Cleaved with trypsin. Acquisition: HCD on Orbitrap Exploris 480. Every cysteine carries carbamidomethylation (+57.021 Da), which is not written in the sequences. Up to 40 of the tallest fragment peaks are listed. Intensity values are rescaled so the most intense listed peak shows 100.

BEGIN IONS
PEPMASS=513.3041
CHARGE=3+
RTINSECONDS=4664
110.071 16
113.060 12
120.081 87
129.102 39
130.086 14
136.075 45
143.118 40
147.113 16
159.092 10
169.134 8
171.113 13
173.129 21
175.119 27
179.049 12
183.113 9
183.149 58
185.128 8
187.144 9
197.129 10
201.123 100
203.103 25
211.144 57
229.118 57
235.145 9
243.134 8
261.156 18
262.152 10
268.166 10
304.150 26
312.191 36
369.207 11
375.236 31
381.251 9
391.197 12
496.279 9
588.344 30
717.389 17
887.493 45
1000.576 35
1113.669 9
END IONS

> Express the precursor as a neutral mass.
The m/z less the proton mass (1.00728), all multiplied by 3, is 1536.890 Da.

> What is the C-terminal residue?
Arginine [R].

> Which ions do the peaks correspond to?
175.119 y(1), 262.152 y(2), 375.236 y(3), 588.344 y(5), 717.389 y(6), 887.493 y(8), 1000.576 y(9), 1113.669 y(10), 229.118 b(2), 201.123 a(2), 381.251 int. PLLG

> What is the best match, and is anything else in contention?
- DIVPLLGLENVLSR (99%)

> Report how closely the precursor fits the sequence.
Theoretical m/z = 513.3031, thus error = +1.9 ppm.

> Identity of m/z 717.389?
m/z 717.389, ion y(6), the last 6 residues (ENVLSR), charge 1+.

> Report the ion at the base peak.
m/z 201.123 is assigned as a(2), that is, the first 2 residues (DI), charge 1+, minus CO.